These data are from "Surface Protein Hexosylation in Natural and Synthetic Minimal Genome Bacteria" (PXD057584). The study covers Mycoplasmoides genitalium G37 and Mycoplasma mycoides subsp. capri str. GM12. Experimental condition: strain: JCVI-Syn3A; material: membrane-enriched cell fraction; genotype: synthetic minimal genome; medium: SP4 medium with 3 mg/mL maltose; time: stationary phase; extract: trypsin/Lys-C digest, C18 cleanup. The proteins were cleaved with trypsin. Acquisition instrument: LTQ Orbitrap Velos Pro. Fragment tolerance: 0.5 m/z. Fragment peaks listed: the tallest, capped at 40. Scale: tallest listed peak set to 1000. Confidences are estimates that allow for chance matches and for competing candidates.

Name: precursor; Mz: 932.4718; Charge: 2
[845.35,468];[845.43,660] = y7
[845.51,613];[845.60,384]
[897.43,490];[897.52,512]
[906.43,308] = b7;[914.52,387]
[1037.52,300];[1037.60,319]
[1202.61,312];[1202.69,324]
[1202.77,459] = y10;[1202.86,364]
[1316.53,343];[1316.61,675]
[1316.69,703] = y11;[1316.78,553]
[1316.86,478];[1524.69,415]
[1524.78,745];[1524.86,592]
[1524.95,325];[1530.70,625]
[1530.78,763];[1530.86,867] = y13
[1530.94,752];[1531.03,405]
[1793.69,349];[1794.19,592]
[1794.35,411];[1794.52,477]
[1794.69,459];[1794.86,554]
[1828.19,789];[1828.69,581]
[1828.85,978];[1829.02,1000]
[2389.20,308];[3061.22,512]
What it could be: {"[+57.0215]-YLTINDEIDQDLINK": "30%", "none of these": "70%"}
Precursor neutral mass: 1862.929 Da